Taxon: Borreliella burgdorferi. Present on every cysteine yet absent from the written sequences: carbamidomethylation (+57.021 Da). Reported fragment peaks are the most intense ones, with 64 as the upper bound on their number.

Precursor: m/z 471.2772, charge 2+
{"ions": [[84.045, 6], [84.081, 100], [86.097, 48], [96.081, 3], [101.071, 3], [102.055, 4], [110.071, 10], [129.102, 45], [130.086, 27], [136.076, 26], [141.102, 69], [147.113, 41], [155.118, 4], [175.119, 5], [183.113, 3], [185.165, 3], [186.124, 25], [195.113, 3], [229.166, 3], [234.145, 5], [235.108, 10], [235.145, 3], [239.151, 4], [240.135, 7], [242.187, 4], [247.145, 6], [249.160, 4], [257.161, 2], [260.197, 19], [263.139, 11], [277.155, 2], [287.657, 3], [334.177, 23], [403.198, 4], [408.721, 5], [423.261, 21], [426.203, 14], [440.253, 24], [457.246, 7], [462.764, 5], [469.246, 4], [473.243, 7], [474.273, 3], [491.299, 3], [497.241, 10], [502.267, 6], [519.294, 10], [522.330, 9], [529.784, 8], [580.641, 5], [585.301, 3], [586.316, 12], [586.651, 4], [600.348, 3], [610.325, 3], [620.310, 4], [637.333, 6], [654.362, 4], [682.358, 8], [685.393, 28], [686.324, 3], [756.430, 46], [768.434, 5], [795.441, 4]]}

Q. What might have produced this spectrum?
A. KN(deam)KFYLK
ID confidence: secure, 98%

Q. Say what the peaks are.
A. 84.08: immonium K-NH3, 86.10: immonium L/I, 129.10: y1-H2O, 130.09: y1-NH3, 136.08: immonium Y, 147.11: y1, 242.19: y2-H2O, 260.20: y2, 277.16: y4-NH3 2+, 423.26: y3, 462.76: prec-NH3 2+, 491.30: a4, 502.27: b4-NH3, 519.29: b4, 654.36: a5, 682.36: b5, 795.44: b6

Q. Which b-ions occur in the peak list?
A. b4, b5 and b6.